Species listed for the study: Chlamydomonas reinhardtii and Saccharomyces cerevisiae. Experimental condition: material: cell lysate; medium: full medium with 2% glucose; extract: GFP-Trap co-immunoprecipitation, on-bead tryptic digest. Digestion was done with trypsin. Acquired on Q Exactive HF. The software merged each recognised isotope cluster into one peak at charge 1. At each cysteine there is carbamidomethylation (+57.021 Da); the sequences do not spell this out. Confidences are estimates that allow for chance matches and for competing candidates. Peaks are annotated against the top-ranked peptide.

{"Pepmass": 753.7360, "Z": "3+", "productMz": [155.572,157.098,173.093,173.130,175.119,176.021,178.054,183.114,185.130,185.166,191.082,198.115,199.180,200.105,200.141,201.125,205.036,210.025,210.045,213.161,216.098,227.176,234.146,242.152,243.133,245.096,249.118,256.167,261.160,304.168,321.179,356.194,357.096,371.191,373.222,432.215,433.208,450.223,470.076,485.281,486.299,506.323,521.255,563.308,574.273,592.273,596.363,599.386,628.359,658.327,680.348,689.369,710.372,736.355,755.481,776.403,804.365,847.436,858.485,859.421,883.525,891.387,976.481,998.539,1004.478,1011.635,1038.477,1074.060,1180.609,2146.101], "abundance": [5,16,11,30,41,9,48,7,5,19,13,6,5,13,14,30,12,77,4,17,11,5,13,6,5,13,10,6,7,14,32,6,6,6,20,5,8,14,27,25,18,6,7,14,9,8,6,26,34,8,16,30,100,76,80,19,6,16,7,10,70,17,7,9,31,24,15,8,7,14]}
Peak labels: {"y1 +R": 175.12, "y3 +PT": 373.22, "y4 +L": 486.30, "y5 +L": 599.39, "y7 +GV": 755.48, "y8 +Q": 883.53, "y9 +K": 1011.64, "y9²⁺": 506.32, "y11²⁺ +PM[Oxidation]": 628.36, "y15²⁺": 858.49, "y20": 2146.10, "b2 +IS": 201.13, "b10": 1004.48, "y3-NH3": 356.19, "y11-CH4SO²⁺": 596.36, "b2-H2O": 183.11, "a2": 173.13, "a10": 976.48}
Possible peptides: {"ISGGNDKQGFPM[Oxidation]KQGVLLPTR": 0.99}
Mods: oxidation on M12; Molecular formula: C98H163N29O30S; Monoisotopic mass: 2258.1841 Da; Intensity explained: 35%; Protein match: Small ribosomal subunit protein eS6A (RPS6A, P0CX37); Protein's organism: Saccharomyces cerevisiae; Observed mass: 2258.186 Da